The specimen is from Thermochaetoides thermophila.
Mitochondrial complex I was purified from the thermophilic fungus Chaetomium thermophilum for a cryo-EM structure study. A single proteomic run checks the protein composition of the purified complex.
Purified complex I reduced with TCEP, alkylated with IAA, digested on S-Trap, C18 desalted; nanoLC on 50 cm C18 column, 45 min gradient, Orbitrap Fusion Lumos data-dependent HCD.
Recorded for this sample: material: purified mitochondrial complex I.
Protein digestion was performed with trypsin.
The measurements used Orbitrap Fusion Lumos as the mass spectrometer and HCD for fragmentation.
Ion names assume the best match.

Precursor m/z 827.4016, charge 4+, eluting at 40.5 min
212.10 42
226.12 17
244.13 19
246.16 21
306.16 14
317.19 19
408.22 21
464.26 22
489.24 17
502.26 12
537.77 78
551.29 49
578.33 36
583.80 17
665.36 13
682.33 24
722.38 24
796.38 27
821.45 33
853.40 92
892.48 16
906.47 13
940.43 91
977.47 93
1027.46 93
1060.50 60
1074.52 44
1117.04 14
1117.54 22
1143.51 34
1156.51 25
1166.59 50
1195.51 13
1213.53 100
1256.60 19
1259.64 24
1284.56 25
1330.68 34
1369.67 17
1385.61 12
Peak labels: 306.16 y(2) +MR | 977.47 b(7) | 489.24 b(7)++ | 1074.52 b(8) +P | 537.77 b(8)++ | 1060.50 b(16)++ | 1117.04 b(17)++ +L | 1117.54 b(17)++ 13C
Sequence: WTYHYLLPYRPSTYYDLPPSTEKEMR
How sure: low